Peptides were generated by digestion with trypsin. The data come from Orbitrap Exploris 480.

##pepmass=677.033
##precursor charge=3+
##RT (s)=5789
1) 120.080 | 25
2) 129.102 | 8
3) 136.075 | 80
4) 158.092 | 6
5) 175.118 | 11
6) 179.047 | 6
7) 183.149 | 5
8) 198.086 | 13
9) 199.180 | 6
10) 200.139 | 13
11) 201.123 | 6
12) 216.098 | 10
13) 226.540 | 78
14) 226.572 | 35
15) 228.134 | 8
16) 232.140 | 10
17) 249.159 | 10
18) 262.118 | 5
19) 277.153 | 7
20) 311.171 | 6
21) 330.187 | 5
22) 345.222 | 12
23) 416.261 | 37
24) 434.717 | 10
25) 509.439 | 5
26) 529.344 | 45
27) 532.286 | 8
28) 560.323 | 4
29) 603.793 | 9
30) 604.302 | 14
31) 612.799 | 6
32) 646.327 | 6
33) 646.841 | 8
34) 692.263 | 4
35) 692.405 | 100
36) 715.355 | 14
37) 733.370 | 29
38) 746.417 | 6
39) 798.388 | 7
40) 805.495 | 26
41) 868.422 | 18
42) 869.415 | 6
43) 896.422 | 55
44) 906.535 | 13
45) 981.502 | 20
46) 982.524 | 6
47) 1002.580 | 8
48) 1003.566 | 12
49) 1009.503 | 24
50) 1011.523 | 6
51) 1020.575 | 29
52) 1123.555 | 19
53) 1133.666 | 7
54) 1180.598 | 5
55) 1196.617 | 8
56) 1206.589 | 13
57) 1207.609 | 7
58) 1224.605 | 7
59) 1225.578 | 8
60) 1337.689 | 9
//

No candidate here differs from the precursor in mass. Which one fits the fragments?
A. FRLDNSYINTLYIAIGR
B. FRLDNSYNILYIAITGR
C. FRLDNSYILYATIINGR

FRLDNSYINTLYIAIGR, choice A. Counting the matched b and y ions gives 19 for A, 9 for B and 9 for C.

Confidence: very strong
Fragment assignments: 692.405 = y6 | 136.075 = imm. Y | 896.422 = b7 | 529.344 = y5 | 416.261 = y4 | 733.370 = b6 | 1020.575 = y9 | 805.495 = y7 | 120.080 = imm. F | 1009.503 = b8 | 1123.555 = b9 | 868.422 = a7 | 715.355 = b6-H2O | 1206.589 = b10-H2O | 200.139 = internal IN-CO | 198.086 = internal NT-H2O | 906.535 = y8 | 345.222 = y3 | 1003.566 = y9-NH3 | 175.118 = y1 | 249.159 = internal YI-CO | 232.140 = y2 | 216.098 = internal NT | 1337.689 = b11 | 603.793 = b10-H2O^2+ | 228.134 = internal IN | 532.286 = b4 | 1002.580 = y9-H2O | 277.153 = internal YI | 1133.666 = y10 | 1224.605 = b10 | 158.092 = y1-NH3 | 612.799 = b10^2+ | 646.327 = b5